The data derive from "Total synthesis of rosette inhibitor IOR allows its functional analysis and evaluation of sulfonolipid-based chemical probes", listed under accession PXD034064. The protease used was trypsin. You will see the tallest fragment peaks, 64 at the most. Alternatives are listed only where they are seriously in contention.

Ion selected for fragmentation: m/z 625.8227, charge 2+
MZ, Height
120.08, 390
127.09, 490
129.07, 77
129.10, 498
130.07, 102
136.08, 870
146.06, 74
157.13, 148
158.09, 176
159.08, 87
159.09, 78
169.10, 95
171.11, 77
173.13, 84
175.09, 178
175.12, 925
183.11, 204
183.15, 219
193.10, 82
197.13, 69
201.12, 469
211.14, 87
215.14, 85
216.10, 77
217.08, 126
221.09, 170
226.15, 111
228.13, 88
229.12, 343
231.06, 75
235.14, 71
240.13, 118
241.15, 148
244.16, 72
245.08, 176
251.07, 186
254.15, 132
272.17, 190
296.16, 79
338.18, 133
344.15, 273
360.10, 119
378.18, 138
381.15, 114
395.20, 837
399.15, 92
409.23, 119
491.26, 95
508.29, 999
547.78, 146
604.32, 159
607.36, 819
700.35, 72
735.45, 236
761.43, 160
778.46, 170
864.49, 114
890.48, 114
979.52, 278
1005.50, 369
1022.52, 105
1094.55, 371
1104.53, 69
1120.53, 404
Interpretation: IDDEK(carb)VIGYR
Confidence in the match: about even, 55%
Competing matches: (carb)-IDDEKVIGYR, less likely, 35%
Same sequence; the site is what is uncertain.
Taxon: Echinicola pacifica
Observed mass: 1249.631 Da
Ion assignments, taking the likeliest candidate:
- 175.12: y1
- 338.18: y2
- 395.20: y3
- 508.29: y4
- 607.36: y5
- 778.46: y6
- 1022.52: y8
- 229.12: b2
- 344.15: b3
- 158.09: y1-NH3
- 378.18: y3-NH3
- 491.26: y4-NH3
- 761.43: y6-NH3
- 890.48: y7-NH3
- 1005.50: y8-NH3
- 1120.53: y9-NH3
- 201.12: a2
- 171.11: int. IG
- 193.10: int. GY-CO
- 217.08: int. DE-CO
- 221.09: int. GY
- 231.06: int. DD
- 245.08: int. DE
- 360.10: int. DDE
- 136.08: imm Y